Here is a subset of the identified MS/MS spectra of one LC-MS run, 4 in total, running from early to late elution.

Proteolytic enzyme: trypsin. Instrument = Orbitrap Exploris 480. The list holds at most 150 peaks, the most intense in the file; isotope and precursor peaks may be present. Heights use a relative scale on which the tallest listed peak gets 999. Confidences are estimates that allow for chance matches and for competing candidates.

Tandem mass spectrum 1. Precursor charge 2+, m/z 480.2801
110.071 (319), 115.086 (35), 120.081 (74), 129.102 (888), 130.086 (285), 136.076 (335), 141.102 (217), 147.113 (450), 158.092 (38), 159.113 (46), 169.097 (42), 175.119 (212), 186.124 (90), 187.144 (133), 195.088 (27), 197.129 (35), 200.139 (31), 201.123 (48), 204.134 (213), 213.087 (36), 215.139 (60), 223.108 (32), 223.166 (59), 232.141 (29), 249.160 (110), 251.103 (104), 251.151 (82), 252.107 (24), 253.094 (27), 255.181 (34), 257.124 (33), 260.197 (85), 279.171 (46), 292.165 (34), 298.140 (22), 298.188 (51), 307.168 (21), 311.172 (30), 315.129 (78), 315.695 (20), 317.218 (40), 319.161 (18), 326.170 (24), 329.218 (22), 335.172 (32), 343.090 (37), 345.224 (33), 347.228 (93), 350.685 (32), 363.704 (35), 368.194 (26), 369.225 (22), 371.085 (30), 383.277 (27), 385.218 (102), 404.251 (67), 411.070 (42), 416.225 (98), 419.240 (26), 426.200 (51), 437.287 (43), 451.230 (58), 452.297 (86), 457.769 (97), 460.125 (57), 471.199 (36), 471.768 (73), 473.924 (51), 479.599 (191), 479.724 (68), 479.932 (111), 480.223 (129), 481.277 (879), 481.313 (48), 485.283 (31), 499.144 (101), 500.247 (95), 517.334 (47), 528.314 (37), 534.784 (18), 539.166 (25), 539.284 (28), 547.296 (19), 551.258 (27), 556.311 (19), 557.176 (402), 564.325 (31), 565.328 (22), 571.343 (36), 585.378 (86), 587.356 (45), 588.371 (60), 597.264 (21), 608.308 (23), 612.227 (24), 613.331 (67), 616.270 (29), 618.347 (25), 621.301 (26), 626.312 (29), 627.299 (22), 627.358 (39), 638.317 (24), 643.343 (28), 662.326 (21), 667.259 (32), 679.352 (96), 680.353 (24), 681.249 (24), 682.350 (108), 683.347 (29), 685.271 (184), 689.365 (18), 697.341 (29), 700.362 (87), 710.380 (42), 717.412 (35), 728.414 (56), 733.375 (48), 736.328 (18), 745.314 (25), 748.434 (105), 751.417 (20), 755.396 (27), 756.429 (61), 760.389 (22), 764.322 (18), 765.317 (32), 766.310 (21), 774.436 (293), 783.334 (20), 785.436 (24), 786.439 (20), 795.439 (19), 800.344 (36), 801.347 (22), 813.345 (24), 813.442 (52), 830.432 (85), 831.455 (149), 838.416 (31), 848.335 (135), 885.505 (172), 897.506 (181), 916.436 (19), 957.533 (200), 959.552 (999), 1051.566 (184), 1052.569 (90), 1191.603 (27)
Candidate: KGQLESIGK
Chance of being right: 90%
Next best: KGQELSIGK, probability 10%
Marked peaks under the best match:
y1: 147.11
y2: 204.13
y3: 317.22
y4: 404.25
y7: 774.44
y8: 831.46
b2: 186.12
b5: 556.31
b6: 643.34
b7: 756.43
b8: 813.44
y1-H2O: 129.10
y1-NH3: 130.09
b2-NH3: 169.10
b5-NH3: 539.28
b6-NH3: 626.31
b8-H2O: 795.44
a5: 528.31
p-NH3++: 471.77
p: 959.55

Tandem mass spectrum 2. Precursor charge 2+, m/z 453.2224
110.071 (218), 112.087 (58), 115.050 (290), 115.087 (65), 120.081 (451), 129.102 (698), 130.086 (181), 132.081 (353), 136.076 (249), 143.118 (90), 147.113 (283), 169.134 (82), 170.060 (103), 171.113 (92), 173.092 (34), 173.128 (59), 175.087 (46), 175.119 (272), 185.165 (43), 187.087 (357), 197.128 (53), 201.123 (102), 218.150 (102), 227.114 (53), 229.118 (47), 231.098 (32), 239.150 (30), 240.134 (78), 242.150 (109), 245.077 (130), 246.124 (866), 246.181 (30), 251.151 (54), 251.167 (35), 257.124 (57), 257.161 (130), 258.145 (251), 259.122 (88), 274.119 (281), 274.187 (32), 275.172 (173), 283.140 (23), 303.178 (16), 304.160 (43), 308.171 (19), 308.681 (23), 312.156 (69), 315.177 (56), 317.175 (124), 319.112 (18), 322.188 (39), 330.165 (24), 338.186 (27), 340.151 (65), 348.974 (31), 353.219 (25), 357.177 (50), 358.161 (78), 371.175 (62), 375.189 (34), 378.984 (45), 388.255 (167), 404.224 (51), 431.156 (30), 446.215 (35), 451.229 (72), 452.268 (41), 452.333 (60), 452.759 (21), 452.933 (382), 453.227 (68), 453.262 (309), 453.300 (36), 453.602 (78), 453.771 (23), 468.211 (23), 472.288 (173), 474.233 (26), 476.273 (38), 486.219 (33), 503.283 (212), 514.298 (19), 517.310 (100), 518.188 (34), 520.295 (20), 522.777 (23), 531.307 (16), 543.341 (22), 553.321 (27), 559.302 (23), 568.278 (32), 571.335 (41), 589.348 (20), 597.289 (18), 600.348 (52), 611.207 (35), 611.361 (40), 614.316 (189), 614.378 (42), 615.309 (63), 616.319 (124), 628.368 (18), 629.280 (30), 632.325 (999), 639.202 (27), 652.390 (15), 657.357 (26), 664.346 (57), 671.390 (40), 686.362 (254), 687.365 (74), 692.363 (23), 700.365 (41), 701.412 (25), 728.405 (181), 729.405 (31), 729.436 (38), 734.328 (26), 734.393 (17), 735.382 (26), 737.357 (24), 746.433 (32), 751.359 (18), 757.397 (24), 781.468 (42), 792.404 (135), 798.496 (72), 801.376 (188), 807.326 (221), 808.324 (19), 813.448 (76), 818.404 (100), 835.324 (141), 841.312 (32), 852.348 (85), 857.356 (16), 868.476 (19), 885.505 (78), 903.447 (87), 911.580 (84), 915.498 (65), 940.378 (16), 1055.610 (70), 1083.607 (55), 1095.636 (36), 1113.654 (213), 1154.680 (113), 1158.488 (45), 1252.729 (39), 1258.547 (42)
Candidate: SWEDIQK
Chance of being right: 99%
Next best: nothing close
Marked peaks:
y1: 147.11
y2: 275.17
y3: 388.26
y4: 503.28
y5: 632.33
y6: 818.40
b2: 274.12
b4: 518.19
y1-H2O: 129.10
y1-NH3: 130.09
y2-H2O: 257.16
y2-NH3: 258.15
y5-H2O: 614.32
y6-NH3: 801.38
a2: 246.12
int. EDI-H2O: 340.15
int. DIQ: 357.18
int. EDI: 358.16
int. WED: 431.16
int. EDIQ: 486.22

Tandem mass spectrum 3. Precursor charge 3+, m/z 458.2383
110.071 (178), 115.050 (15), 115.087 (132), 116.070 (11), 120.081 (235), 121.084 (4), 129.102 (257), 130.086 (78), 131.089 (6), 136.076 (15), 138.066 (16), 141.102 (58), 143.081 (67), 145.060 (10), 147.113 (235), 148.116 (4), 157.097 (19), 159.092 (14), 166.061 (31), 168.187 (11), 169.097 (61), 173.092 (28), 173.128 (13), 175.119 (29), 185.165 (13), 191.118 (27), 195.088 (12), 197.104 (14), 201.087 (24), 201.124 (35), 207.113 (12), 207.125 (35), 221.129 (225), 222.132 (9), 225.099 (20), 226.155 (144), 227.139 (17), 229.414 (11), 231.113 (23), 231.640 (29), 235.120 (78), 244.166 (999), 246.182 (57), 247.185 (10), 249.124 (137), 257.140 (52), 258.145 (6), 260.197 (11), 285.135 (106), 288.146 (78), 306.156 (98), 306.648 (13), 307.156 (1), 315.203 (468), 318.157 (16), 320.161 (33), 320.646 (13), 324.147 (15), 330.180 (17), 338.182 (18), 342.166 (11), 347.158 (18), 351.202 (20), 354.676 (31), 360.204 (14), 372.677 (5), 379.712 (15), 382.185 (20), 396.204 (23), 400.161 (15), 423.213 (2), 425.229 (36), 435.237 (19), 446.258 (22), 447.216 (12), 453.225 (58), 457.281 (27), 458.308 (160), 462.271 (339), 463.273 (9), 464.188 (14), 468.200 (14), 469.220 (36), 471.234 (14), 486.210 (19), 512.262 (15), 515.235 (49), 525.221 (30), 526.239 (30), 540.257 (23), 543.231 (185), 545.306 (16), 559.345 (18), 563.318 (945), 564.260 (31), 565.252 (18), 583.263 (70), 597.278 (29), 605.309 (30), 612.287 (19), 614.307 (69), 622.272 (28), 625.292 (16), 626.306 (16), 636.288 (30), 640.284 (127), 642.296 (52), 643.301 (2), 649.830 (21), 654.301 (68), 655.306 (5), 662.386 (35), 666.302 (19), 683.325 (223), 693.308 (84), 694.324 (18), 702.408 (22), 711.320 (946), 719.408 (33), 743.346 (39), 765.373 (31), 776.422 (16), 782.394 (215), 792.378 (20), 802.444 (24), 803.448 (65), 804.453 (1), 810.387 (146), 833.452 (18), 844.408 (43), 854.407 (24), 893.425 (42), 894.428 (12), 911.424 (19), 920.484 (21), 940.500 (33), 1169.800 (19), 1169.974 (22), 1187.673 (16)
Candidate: APHFSGGGVTFAPK
Chance of being right: 99%
Next best: nothing close
Marked peaks:
y1: 147.11
y2: 244.17
y3: 315.20
y4: 462.27
y4++: 231.64
y5: 563.32
y6: 662.39
y7: 719.41
y7++: 360.20
y9: 833.45
y10: 920.48
b2: 169.10
b3: 306.16
b4: 453.23
b5: 540.26
b6: 597.28
b7: 654.30
b8: 711.32
b9: 810.39
y1-H2O: 129.10
y1-NH3: 130.09
y2-H2O: 226.16
y2-NH3: 227.14
y5-H2O: 545.31
y7-H2O++: 351.20
y8-H2O++: 379.71
b3-H2O: 288.15
b7-H2O: 636.29
b8-H2O: 693.31
b8-H2O++: 347.16
b9-H2O: 792.38
b10-H2O: 893.43
b10-H2O++: 447.22
a2: 141.10
a4: 425.23
a5: 512.26
a7: 626.31
a8: 683.33
a9: 782.39
int. GG: 115.05
int. SG: 145.06
int. GV: 157.10
int. VT-CO: 173.13
int. VT: 201.12
int. PH-CO: 207.13
int. TF-CO: 221.13
int. TF-H2O: 231.11
int. PH: 235.12
int. TF: 249.12
int. HF-CO: 257.14
int. GVT: 258.15
int. HF: 285.14
int. TFA: 320.16
int. PHF: 382.19
int. PHFS: 469.22
int. PHFSG: 526.24
int. PHFSGG: 583.26
H immonium: 110.07
F immonium: 120.08
F immonium M+1: 121.08
y1-NH3 M+1: 131.09
y1 M+1: 148.12
int. TF-CO M+1: 222.13
y4 M+1: 463.27
b7 M+1: 655.31
b10-H2O M+1: 894.43

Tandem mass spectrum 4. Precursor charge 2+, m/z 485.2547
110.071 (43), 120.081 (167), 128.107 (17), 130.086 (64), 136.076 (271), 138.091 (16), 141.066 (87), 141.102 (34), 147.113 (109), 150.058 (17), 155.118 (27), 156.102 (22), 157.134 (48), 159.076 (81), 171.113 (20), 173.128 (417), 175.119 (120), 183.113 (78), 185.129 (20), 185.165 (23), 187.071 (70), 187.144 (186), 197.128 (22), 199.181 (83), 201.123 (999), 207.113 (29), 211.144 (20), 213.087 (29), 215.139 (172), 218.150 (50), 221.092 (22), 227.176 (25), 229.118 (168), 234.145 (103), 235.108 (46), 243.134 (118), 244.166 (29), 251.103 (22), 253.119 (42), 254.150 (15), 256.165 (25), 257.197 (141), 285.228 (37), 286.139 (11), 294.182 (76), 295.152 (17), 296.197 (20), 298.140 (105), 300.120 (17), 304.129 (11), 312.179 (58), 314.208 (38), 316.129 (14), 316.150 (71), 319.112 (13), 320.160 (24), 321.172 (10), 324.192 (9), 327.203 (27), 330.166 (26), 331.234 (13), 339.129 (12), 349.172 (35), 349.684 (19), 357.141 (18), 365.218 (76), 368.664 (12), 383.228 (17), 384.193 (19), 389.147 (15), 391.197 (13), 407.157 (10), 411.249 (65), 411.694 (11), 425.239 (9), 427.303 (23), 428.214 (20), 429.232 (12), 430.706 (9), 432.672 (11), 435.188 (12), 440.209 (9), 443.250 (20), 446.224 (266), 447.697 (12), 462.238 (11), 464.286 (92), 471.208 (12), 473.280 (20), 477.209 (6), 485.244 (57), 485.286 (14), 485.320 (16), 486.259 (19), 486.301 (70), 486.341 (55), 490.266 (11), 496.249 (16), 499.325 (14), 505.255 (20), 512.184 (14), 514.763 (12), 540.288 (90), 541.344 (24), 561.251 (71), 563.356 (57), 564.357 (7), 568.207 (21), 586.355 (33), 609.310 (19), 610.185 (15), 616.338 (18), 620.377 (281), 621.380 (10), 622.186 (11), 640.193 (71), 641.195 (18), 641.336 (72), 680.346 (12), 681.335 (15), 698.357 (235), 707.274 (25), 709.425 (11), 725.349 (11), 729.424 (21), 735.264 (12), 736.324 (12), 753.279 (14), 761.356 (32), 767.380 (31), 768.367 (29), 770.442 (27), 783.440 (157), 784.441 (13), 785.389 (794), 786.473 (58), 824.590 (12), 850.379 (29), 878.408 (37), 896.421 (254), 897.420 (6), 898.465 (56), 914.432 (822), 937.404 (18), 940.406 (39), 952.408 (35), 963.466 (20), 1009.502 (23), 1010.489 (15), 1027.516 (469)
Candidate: ADYGVVAFK
Chance of being right: 99%
Next best: nothing close
Marked peaks:
y1: 147.11
y2: 294.18
y3: 365.22
y4: 464.29
y5: 563.36
y6: 620.38
y7: 783.44
y8: 898.47
b2: 187.07
b4: 407.16
y1-NH3: 130.09
b4-H2O: 389.15
a2: 159.08
F immonium: 120.08
Y immonium: 136.08
y5 M+1: 564.36
y6 M+1: 621.38
y7 M+1: 784.44